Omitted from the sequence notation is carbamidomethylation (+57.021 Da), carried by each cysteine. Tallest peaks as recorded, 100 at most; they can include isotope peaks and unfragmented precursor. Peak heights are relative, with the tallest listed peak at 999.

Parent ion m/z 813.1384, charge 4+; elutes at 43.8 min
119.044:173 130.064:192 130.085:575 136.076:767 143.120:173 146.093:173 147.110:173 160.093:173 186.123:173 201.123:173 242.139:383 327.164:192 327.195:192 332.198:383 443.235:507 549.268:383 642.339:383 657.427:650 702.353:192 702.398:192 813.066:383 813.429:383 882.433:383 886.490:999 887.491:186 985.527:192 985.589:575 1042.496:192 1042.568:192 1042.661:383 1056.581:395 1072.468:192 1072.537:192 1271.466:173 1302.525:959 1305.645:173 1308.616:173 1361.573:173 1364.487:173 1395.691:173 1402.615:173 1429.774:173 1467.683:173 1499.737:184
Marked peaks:
886.490 y8
1302.525 b13
136.076 immonium Y
657.427 y6
130.085 y1-17
1056.581 y10
332.198 y3
887.491 y8 13C
147.110 y1
201.123 y2-17
Leading candidate: ASYGDDDSGYSAIVSTSSELTSAVNDLVINAK
Estimated probability: 0.60

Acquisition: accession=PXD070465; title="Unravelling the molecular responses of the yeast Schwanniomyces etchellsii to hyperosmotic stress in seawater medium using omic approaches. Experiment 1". Sample conditions: organism: Schwanniomyces etchellsii; strain: CECT 11406; material: yeast cells. Cleaved with trypsin. Mass spectrometer: TripleTOF 6600+.